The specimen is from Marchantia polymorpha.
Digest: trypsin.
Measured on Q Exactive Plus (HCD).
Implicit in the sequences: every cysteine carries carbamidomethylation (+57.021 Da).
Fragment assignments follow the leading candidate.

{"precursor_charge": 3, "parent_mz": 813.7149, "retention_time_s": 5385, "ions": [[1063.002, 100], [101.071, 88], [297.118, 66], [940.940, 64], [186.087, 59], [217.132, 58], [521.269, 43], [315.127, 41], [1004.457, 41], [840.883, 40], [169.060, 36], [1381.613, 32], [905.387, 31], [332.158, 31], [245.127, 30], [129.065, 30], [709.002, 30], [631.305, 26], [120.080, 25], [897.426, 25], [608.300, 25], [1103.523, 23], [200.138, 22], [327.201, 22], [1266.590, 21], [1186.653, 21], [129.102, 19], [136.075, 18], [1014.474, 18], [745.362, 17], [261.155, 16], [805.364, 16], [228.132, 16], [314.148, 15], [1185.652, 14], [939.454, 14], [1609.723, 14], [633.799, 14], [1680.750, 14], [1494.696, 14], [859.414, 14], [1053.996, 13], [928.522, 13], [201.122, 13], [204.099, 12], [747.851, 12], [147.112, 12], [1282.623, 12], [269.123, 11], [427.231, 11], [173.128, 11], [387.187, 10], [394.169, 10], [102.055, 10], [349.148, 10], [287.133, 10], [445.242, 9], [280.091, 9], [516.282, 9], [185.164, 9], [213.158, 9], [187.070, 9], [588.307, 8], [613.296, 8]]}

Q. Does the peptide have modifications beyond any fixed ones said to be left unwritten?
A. No.

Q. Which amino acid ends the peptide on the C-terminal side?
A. K (lysine).

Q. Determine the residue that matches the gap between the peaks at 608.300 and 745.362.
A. Observed difference: 137.062. Matching residue: histidine (H). Residue mass: 137.059.

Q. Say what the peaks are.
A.
imm(Q)	101.071
a1	102.055
imm(F)	120.080
y1-H2O	129.102
imm(Y)	136.075
y1	147.112
b2-H2O	169.060
int SL-CO	173.128
int GQ	186.087
b2	187.070
int SL	201.122
y3-NH3++	204.099
int PF-CO	217.132
int PF	245.127
y2	261.155
a3	287.133
b3-H2O	297.118
int PFS-H2O	314.148
b3	315.127
int PFS	332.158
int SLAD	387.187
b4-H2O	394.169
int PFSL	445.242
int PFSLA	516.282
y4	521.269
y5	608.300
int PFSLAD	631.305
y10++	633.799
y18+++	709.002
y6	745.362
y12++	747.851
y13++	805.364
y14++	840.883
y15++	897.426
y7	905.387
y16++	940.940
y8	1004.457
y17++	1014.474
y18-H2O++	1053.996
y18++	1063.002
y9	1103.523
y10	1266.590
y11	1381.613
y12	1494.696
y13	1609.723
y14	1680.750

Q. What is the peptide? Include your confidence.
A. EGQPFSLADIDYVVCHSPYNK
Reliability: almost certain